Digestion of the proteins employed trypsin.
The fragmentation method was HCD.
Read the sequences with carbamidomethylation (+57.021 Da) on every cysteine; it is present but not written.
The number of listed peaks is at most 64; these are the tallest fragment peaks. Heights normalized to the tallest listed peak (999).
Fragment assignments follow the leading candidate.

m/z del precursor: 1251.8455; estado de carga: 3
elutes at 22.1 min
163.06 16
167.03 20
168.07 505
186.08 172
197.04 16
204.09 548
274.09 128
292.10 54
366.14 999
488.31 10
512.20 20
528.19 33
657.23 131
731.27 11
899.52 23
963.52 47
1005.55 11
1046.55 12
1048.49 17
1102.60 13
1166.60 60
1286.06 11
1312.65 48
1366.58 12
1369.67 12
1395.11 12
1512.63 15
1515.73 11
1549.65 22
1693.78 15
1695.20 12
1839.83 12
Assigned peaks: none made
Putative peptide: unassigned